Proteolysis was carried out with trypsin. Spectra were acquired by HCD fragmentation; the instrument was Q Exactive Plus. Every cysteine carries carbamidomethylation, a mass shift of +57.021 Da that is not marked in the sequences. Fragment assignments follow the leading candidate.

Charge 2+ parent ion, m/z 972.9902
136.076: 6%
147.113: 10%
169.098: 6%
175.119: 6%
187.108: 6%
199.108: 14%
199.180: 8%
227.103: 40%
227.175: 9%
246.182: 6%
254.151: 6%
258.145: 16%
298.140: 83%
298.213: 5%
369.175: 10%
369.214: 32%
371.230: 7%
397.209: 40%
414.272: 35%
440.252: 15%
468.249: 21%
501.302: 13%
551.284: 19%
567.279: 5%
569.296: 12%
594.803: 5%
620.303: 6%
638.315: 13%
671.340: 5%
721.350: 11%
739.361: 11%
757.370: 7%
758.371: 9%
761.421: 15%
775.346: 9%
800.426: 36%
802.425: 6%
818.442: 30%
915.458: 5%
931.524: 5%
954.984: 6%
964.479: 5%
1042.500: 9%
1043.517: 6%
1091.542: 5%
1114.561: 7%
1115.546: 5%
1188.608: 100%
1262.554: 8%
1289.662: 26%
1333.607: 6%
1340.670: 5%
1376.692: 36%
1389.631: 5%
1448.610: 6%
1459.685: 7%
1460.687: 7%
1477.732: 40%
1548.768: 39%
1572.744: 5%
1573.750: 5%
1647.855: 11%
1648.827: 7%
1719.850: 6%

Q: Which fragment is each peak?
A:
147.113 → y1
246.182 → y2
414.272 → y4
501.302 → y5
761.421 → y7
818.442 → y8
931.524 → y9
1091.542 → y10
1188.608 → y11
594.803 → y11^2+
1289.662 → y12
1376.692 → y13
1477.732 → y14
739.361 → y14^2+
1548.768 → y15
1647.855 → y16
227.103 → b2
298.140 → b3
397.209 → b4
468.249 → b5
569.296 → b6
757.370 → b8
800.426 → y8-H2O
915.458 → y18-H2O^2+
551.284 → b6-H2O
638.315 → b7-H2O
199.108 → a2
369.214 → a4
440.252 → a5
964.479 → p-NH3^2+
169.098 → PA internal
136.076 → Y immonium

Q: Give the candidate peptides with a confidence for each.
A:
#1 PEAVATSTPCLGPYSPAVK (confidence 0.99)

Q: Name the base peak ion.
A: At m/z 1188.608: y11, corresponding to the last 11 residues (PCLGPYSPAVK), charge 1+.

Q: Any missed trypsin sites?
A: Zero.

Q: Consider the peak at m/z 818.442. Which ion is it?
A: The ion at m/z 818.442 is y8, corresponding to the last 8 residues (GPYSPAVK), charge 1+.

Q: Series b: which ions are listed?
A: b2, b3, b4, b5, b6 and b8.